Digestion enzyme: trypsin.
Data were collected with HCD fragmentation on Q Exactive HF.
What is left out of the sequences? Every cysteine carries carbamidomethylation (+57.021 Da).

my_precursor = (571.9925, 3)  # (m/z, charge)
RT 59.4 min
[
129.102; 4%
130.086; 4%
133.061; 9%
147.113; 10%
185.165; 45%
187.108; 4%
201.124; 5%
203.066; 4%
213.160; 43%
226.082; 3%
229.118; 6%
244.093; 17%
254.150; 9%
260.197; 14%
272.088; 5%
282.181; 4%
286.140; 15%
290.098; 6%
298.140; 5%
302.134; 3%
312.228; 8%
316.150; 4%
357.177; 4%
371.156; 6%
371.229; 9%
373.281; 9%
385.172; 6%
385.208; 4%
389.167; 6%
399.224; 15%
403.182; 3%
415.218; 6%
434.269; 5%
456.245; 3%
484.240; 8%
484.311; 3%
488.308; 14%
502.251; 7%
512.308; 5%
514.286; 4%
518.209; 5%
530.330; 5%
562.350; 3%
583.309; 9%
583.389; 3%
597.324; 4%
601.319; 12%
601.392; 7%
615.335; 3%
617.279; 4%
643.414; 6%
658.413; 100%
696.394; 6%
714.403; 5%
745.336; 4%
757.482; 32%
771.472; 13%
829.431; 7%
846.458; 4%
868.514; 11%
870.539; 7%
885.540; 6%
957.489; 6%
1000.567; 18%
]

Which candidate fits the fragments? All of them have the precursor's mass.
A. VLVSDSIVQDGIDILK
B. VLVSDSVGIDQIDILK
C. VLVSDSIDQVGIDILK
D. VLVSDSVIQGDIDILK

C

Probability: 99%
Fragment annotation: 147.11 y1; 260.20 y2; 373.28 y3; 488.31 y4; 601.39 y5; 658.41 y6; 757.48 y7; 885.54 y8; 1000.57 y9; 213.16 b2; 312.23 b3; 514.29 b5; 601.32 b6; 714.40 b7; 829.43 b8; 957.49 b9; 129.10 y1-H2O; 130.09 y1-NH3; 868.51 y8-NH3; 434.27 y8-H2O^2; 583.31 b6-H2O; 696.39 b7-H2O; 185.17 a2; 187.11 int. VS; 201.12 int. SI; 203.07 int. SD; 229.12 int. ID; 244.09 int. DQ; 272.09 int. SDS-H2O; 286.14 int. GID; 290.10 int. SDS; 298.14 int. DSI-H2O; 302.13 int. VSD; 316.15 int. DSI; 357.18 int. IDQ; 385.21 int. VGID; 389.17 int. VSDS; 399.22 int. GIDI; 403.18 int. SDSI; 415.22 int. LVSD; 456.25 int. IDQV